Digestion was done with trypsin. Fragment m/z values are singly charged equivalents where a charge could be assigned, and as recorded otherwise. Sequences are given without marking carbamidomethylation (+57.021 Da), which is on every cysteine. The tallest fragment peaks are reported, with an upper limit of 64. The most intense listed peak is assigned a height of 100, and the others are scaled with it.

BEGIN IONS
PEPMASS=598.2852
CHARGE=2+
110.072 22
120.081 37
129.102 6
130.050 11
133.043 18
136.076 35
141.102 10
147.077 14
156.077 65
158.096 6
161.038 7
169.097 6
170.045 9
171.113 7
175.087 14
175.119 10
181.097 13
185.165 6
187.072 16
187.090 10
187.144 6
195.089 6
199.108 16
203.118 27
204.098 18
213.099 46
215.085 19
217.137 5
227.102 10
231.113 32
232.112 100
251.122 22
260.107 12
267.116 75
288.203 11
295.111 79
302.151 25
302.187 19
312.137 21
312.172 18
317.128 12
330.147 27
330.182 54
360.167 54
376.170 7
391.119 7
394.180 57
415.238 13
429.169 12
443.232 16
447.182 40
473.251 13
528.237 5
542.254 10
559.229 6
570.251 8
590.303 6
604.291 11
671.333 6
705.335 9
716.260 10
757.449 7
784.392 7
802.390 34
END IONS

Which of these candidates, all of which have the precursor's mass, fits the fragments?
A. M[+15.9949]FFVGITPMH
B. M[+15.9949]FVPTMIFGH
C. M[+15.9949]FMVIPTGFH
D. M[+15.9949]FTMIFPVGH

B

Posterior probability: 99%
Interpreted peaks:
ion	m/z
immonium H	110.072
immonium F	120.081
y1	156.077
y2-H2O	195.089
y2	213.099
b2-CH4SO	231.113
a2	267.116
b2	295.111
internal PTM-H2O	312.137
internal PTM	330.147
b3-CH4SO	330.182
y3	360.167
b3-H2O	376.170
b3	394.180
internal PTMI	443.232
y4	473.251
internal PTMIF	590.303
y5	604.291
y6	705.335
y7	802.390